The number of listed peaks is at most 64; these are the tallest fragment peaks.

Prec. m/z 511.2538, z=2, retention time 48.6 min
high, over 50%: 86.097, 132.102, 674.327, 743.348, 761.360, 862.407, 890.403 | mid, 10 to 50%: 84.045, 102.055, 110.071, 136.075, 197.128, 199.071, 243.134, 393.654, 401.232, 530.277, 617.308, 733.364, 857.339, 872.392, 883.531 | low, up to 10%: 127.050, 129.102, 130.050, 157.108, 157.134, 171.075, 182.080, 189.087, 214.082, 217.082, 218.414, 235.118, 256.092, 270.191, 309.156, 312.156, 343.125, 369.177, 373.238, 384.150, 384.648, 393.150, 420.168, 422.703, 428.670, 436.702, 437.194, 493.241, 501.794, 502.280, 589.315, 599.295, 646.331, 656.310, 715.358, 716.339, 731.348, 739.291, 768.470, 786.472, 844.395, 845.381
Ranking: {"RIMESGSEL": 0.99}
Modifications: none
Calculated mass: 1020.4910 Da
Backbone bonds with an ion: 7 of 8
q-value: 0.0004
Taxon: Homo sapiens
Neutral mass: 1020.493 Da
Residues whose order the peaks leave open: R1-I2
Annotated peaks: 84.05 -> E-H2O immonium, 86.10 -> L/I immonium, 102.06 -> E immonium, 132.10 -> y_1, 189.09 -> int(ES-CO), 199.07 -> int(ES-H2O), 217.08 -> int(ES), 243.13 -> y_2-H2O, 270.19 -> b_2, 309.16 -> b_5(2+), 373.24 -> a_3, 401.23 -> b_3, 436.70 -> b_8-H2O(2+), 437.19 -> b_8-NH3(2+), 502.28 -> a_4, 530.28 -> b_4, 589.32 -> a_5, 599.30 -> b_5-H2O, 617.31 -> b_5, 646.33 -> a_6, 674.33 -> b_6, 733.36 -> a_7, 743.35 -> b_7-H2O, 761.36 -> b_7, 862.41 -> a_8, 872.39 -> b_8-H2O, 890.40 -> b_8

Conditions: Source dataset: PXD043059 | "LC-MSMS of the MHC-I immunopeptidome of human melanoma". Biological source: Homo sapiens. Sample details: extract: MHC class I immunoprecipitated peptides. Prep note: protease digestion skipped. Mass spectrometer: orbitrap.